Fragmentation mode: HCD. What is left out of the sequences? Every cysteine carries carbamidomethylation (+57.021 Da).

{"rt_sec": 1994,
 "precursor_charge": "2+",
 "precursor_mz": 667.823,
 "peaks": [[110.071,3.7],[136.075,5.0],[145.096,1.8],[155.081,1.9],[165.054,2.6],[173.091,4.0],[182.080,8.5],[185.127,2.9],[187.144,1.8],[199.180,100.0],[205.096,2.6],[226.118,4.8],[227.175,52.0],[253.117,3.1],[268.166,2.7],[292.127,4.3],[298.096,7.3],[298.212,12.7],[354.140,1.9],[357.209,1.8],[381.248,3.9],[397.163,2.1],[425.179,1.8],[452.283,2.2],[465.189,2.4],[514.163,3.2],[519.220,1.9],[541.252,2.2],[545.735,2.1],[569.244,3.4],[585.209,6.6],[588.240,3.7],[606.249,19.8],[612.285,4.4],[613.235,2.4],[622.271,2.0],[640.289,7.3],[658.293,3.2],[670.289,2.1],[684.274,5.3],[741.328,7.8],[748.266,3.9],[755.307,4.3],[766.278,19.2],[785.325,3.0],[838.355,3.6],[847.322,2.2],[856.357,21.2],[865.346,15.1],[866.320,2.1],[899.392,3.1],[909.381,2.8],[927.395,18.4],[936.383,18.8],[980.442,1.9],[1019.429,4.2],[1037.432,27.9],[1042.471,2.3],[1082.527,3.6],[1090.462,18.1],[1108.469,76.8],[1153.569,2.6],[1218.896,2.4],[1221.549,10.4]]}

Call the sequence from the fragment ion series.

Precursor record: m/z 667.823 | charge 2+ | neutral mass 1333.631 Da.

Reading from the C-terminal end, the y series starts at water plus a proton (19.018):
y1 182.080: +163.062 = Y
y2 253.117: +71.037 = A
y ion 606.249: +353.132 = an unresolved gap
y ion 766.278: +160.029 = C(+57.02)
y ion 865.346: +99.068 = V
y ion 936.383: +71.037 = A
y ion 1037.432: +101.049 = T
y ion 1108.469: +71.037 = A
y ion 1221.549: +113.080 = L/I
End of the y ladder to MH+: 113.09 = L/I

For the b series, read from the N-terminus and start from a proton (1.007):
b2 227.175: +226.168 = tentatively L/I + L/I
b3 298.212: +71.037 = A
b ion 1082.527: +784.315 = an unresolved gap
b ion 1153.569: +71.042 = A
From the final b ion to the whole peptide (MH+ minus water): 163.06 = Y

Result: LLATAVC[353.132]AY, incomplete where a mass is shown. Any L could be I.

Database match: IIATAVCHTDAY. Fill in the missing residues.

353.132: HTD, 353.134 by calculation
The whole peptide comes to 1333.634 Da, against 1333.631 measured.

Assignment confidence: 0.99
Fragment ions: 182.080 = y(1); 253.117 = y(2); 606.249 = y(5); 766.278 = y(6); 865.346 = y(7); 936.383 = y(8); 1037.432 = y(9); 519.220 = y(9)(2+); 1108.469 = y(10); 1221.549 = y(11); 227.175 = b(2); 298.212 = b(3); 1082.527 = b(10); 1153.569 = b(11); 588.240 = y(5)-H2O; 748.266 = y(6)-H2O; 1019.429 = y(9)-H2O; 1090.462 = y(10)-H2O; 545.735 = y(10)-H2O(2+); 381.248 = b(4)-H2O; 452.283 = b(5)-H2O; 199.180 = a(2); 145.096 = internal AT-CO; 155.081 = internal AT-H2O; 173.091 = internal AT; 185.127 = internal IA; 298.096 = internal CH; 354.140 = internal HTD; 397.163 = internal VCH; 425.179 = internal HTDA; 110.071 = immonium H; 136.075 = immonium Y